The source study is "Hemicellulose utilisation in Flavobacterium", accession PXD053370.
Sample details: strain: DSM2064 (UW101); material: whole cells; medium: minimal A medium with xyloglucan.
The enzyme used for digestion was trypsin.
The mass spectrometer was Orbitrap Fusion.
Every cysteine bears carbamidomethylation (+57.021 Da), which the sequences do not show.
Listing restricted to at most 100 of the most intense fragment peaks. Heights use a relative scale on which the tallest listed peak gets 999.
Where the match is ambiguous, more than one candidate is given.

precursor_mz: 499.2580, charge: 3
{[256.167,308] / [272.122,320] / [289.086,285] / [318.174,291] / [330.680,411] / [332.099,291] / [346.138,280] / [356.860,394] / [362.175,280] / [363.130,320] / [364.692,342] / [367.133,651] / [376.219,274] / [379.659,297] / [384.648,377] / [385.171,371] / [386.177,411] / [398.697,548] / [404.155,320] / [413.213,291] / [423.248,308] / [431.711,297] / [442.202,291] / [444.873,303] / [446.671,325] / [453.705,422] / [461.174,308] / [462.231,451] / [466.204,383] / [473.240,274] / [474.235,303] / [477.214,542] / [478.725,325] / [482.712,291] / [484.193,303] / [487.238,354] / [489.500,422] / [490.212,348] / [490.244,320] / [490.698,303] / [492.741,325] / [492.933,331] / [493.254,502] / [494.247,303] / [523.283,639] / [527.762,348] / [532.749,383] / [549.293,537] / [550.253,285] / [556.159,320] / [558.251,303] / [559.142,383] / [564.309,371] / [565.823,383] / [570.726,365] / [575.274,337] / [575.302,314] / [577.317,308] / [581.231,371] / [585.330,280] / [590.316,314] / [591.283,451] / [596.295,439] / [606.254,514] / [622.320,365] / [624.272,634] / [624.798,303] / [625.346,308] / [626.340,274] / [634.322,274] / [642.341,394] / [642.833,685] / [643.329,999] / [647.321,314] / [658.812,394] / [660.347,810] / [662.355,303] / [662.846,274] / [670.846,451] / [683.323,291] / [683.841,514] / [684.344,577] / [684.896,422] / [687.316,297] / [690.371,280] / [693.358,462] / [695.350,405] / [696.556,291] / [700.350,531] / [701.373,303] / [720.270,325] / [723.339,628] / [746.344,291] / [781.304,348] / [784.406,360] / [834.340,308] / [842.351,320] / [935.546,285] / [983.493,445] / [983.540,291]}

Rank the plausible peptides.
HNDVTGVIHFAASK
Assignment confidence: very strong, 99%

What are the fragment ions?
mz,ion
643.329,y6-17
660.347,y6
367.133,b3
523.283,y5
624.272,b6
723.339,b7
606.254,b6-18
493.254,p-18^3
670.846,y13-18^2
596.295,b11^2
330.680,y6^2
695.350,a7
642.341,y6-18
466.204,b4
487.238,b9^2
478.725,b9-17^2
362.175,b7^2
376.219,y4

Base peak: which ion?
What appears at m/z 643.329 is y6-17, namely the last 6 residues (HFAASK), charge 1+ after loss of ammonia.